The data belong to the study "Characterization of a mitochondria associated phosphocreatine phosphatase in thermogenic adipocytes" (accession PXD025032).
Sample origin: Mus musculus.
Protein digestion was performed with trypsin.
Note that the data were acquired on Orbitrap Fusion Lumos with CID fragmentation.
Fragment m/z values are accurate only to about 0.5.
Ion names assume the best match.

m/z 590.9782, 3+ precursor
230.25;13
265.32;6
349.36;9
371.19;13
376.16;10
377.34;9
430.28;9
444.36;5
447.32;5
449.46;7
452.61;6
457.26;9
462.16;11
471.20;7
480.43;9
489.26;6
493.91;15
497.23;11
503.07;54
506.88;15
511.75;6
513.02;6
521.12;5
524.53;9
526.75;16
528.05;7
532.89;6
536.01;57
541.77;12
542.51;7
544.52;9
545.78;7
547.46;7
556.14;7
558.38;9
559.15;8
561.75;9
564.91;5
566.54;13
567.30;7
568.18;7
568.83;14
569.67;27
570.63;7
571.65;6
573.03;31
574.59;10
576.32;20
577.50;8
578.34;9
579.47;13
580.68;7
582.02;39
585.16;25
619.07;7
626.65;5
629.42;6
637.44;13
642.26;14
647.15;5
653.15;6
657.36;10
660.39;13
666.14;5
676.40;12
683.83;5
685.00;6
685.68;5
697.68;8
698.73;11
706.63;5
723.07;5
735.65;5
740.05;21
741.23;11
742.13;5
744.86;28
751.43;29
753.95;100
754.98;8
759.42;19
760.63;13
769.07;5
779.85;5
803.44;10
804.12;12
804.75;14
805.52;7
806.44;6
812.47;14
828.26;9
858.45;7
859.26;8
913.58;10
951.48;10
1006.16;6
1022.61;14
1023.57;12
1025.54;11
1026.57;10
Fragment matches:
457.26,y8++
480.43,b7++
489.26,y4
503.07,b12+++
506.88,y9++ or b8-H2O++
536.01,b13+++
573.03,b9++
585.16,parent-H2O+++
642.26,b10++ or b4-H2O
660.39,b4
753.95,b12++
759.42,b5
803.44,b13++
812.47,y7
858.45,b6
913.58,y8
Best match: [+229.1629]-DTLTVVTADHSHVF [99%]
Modified residues: a TMT 6/10/11-plex tag on the N-terminus; Error: -1.3 ppm; Backbone bonds with an ion: 8 of 13; Observed mass: 1769.913 Da; Termini: one end was not made by the enzyme